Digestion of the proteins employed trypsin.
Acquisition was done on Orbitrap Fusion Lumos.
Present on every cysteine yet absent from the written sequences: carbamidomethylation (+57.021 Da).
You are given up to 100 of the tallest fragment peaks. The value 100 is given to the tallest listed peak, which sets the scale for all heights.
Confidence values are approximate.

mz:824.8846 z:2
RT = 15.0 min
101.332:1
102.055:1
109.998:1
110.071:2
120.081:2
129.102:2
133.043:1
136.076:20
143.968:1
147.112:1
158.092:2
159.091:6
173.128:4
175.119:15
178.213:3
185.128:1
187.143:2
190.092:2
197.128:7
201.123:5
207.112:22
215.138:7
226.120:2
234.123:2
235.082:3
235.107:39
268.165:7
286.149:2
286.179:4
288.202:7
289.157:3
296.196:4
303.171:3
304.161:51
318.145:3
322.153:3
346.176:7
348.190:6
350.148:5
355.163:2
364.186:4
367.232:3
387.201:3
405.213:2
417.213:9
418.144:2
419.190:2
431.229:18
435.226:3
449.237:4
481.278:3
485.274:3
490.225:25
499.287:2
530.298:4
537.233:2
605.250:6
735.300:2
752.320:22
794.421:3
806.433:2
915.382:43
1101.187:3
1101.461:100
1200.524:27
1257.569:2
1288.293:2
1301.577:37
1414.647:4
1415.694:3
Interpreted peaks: y1 175.12, y2 304.16, y3 419.19, y4 490.23, y5 605.25, y6 752.32, y7 915.38, y8 1101.46, y9 1200.52, y10 1301.58, b2 235.11, b3 348.19, b4 449.24, y1-NH3 158.09, y2-H2O 286.15, y6-NH3 735.30, b4-H2O 431.23, b5-H2O 530.30, a2 207.11, internal-TV-CO 173.13, internal-AI 185.13, internal-IT-CO 187.14, internal-IT-H2O 197.13, internal-TV 201.12, internal-IT 215.14, internal-WY-CO 322.15, internal-WY 350.15, internal-TVW 387.20, imm. E 102.06, imm. F 120.08, imm. Y 136.08, imm. W 159.09
Match: YAITVWYFDADER
Conf.: very high, 99%
Alternative assignments: none in contention
Modified residues: none
Intensity explained: 82%
Bonds covered: 11 of 12